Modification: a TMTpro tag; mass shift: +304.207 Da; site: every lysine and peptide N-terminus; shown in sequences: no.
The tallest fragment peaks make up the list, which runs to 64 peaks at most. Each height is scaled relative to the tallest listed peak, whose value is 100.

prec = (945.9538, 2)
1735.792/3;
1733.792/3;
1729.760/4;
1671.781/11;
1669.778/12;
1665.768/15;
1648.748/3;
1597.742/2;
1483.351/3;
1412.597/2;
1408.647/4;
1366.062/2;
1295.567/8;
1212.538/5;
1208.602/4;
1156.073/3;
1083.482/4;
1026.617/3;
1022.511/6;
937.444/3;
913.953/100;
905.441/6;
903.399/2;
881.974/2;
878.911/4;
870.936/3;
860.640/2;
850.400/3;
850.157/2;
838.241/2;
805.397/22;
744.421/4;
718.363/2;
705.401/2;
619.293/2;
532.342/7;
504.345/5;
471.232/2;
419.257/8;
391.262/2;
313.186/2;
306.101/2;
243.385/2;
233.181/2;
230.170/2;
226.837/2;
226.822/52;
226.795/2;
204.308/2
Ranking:
- NLM(ox)EYDSVMNAQR: confident
Molecular formula: C72[13C]7H128N20[15N]2O27S2 | Precursor error: -0.3 ppm | Intensity explained: 54% | Bond coverage: 7 of 12 | Protein: Protein translocase subunit SecA (secA, Q6MR29) | Precursor neutral mass: 1889.893 Da | Stretches of unproven order: Y5-D6, M9-R13
Explained peaks:
1735.792/3 unknown;
1733.792/3 unknown;
1729.760/4 unknown;
1671.781/11 unknown;
1669.778/12 unknown;
1665.768/15 unknown;
1648.748/3 unknown;
1597.742/2 unknown;
1483.351/3 unknown;
1412.597/2 unknown;
1408.647/4 y12-CH4SO;
1366.062/2 unknown;
1295.567/8 y11-CH4SO;
1212.538/5 y10;
1208.602/4 b8-CH4SO;
1156.073/3 unknown;
1083.482/4 y9;
1026.617/3 unknown;
1022.511/6 b6-CH4SO;
937.444/3 precursor-NH3²⁺;
913.953/100 precursor-CH4SO²⁺;
905.441/6 unknown;
903.399/2 y8-NH3;
881.974/2 unknown;
878.911/4 unknown;
870.936/3 unknown;
860.640/2 unknown;
850.400/3 unknown;
850.157/2 unknown;
838.241/2 unknown;
805.397/22 y7;
744.421/4 b4-CH4SO;
718.363/2 y6;
705.401/2 unknown;
619.293/2 y5;
532.342/7 b2;
504.345/5 a2;
471.232/2 y4-NH3;
419.257/8 b1;
391.262/2 a1;
313.186/2 unknown;
306.101/2 unknown;
243.385/2 unknown;
233.181/2 unknown;
230.170/2 unknown;
226.837/2 unknown;
226.822/52 unknown;
226.795/2 unknown;
204.308/2 unknown

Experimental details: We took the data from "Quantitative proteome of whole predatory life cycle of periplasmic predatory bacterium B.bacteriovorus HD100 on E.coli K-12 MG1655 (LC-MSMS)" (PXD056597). Source species: Bdellovibrio bacteriovorus HD100. Sample details: strain: HD100 and K-12 MG1655; material: cell pellet; genotype: wild type; medium: Ca/HEPES buffer. enzyme=trypsin. Note that the instrument was Orbitrap Fusion Lumos.